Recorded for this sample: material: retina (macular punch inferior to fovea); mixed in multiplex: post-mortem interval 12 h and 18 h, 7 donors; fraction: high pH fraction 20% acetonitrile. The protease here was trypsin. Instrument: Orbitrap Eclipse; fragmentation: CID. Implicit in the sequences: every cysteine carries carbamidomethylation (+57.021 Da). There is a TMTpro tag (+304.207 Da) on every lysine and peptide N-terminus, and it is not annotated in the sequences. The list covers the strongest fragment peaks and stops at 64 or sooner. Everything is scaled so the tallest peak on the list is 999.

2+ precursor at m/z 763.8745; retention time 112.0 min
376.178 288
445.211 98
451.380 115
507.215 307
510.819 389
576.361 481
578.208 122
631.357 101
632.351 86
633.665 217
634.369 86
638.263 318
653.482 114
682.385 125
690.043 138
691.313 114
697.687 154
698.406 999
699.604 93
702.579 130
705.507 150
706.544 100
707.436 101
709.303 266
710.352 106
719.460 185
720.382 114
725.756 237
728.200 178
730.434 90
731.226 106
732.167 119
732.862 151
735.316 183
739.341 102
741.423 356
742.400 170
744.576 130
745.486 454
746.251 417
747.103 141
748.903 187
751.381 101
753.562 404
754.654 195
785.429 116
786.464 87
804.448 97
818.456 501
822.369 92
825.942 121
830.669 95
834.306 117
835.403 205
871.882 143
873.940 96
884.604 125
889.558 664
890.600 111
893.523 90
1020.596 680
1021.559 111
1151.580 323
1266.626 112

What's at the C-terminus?
Leucine or isoleucine (L/I).

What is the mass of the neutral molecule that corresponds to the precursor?
Take the m/z, subtract 1.00728, multiply what remains by 2, and you get 1525.734 Da.

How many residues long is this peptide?
11 amino acid residues.

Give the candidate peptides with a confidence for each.
GDDLLAMMDEL (prob. 0.99)

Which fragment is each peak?
818.46 b5 | 1151.58 b8 | 638.26 y5 | 507.22 y4 | 376.18 y3 | 709.30 y6 | 691.31 y6-H2O | 1266.63 b9 | 822.37 y7

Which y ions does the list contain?
y3, y4, y5, y6 and y7.

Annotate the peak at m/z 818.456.
m/z 818.456 corresponds to b5, i.e. the first 5 residues (GDDLL), charge 1+.